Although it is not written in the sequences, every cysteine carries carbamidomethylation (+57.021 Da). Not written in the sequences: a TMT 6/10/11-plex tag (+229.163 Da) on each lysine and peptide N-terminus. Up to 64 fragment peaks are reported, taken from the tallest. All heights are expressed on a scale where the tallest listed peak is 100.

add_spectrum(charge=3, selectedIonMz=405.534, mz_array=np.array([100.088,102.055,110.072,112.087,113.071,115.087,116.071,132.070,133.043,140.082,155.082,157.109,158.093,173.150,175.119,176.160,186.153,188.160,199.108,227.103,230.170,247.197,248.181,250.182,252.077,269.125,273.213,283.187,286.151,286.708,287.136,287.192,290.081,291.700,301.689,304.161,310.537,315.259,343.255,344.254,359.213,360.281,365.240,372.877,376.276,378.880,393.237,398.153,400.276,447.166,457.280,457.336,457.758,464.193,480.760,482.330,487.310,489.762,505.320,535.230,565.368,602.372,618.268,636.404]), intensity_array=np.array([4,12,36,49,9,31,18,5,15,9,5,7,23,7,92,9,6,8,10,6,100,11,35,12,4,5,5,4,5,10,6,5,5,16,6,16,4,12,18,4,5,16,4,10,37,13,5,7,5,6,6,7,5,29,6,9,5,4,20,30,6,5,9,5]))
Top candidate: LRT(+79.97)ACER
ID confidence: 99%
Modifications: phosphorylation on T3 | Monoisotopic mass: 1213.5841 Da | Order not fixed by the main ion series: none
Assigned peaks:
- y1, 175.119
- y2, 304.161
- y3, 464.193
- y4, 535.230
- b1, 343.255
- b2++, 250.182
- y1-H2O, 157.109
- y1-NH3, 158.093
- y2-H2O, 286.151
- y2-NH3, 287.136
- y3-NH3, 447.166
- y5-H3PO4, 618.268
- b2-NH3, 482.330
- b3-H3PO4++, 291.700
- a1, 315.259
- p-H3PO4+++, 372.877
- Imm-E, 102.055
- Imm-R-NH3, 112.087
- Imm-C(cam), 133.043
- cleaved tag, 230.170
- b1 isotope, 344.254

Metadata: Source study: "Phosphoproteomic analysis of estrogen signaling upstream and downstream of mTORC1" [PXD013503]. The sample under study is from Homo sapiens. Sample conditions: strain: MCF-7; material: cells; mixed conditions: estrogen; estrogen plus rapamycin. Measured on Q Exactive.